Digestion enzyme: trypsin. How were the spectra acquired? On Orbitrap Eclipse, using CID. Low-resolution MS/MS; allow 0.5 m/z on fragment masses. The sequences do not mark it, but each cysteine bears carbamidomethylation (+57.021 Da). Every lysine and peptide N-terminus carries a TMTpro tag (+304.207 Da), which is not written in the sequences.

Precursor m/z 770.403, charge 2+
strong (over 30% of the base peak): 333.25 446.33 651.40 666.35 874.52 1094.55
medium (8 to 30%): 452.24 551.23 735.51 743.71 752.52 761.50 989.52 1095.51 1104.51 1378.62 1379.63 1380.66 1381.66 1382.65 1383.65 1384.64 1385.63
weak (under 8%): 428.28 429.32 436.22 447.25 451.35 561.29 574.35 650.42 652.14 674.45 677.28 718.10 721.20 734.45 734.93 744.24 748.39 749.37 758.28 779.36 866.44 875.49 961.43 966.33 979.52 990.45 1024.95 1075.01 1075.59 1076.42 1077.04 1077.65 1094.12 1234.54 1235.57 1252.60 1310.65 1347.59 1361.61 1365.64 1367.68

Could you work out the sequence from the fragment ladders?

Precursor: m/z 770.403; charge: 2+; neutral mass: 1538.791 Da.

Reading from the C-terminal end, the y series starts at water plus a proton (19.018):
y? 446.33: +427.31 = a stretch that the mass alone does not identify
y? 561.29: +114.96 = D
y? 674.45: +113.16 = L/I
y? 874.52: +200.07 = a gap consistent with A + E, or L/I + S, or T + V
y? 989.52: +115.00 = D
y? 1104.51: +114.99 = D
From: last y ion; to: whole peptide (MH+); difference: 435.29 = M with the terminal +304.21

b-ion ladder, read starting at the N-terminus, from a single proton (1.007):
b1 436.22: +435.21 = M with the terminal +304.21
b2 551.23: +115.01 = D
b3 666.35: +115.12 = D
b4 779.36: +113.01 = L/I
b5 866.44: +87.08 = S
b6 979.52: +113.08 = L/I
b7 1094.55: +115.03 = D
b9 1252.60: +158.05 = a gap consistent with A + S, or G + T
b10 1365.64: +113.04 = L/I
From the final b ion to the full peptide (MH+, water subtracted): 156.15 = R

Sequence with mass gaps: MDDLSLD[158.05]LR. Mass does not tell L from I, so L stands for either.

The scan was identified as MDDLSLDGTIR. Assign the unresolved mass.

The gap of 158.05 is GT, calculated 158.069.
Calculated mass 1538.793 Da; observed 1538.791 Da.

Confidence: 99%
Ion assignments: y4 446.33; y5 561.29; y6 674.45; y8 874.52; y9 989.52; y10 1104.51; b1 436.22; b2 551.23; b3 666.35; b4 779.36; b5 866.44; b6 979.52; b7 1094.55; b9 1252.60; b10 1365.64; y4-H2O 428.28; b6-H2O 961.43; b9-H2O 1234.54; y4 M+1 447.25; y8 M+1 875.49; y9 M+1 990.45; b7 M+1 1095.51; b9-H2O M+1 1235.57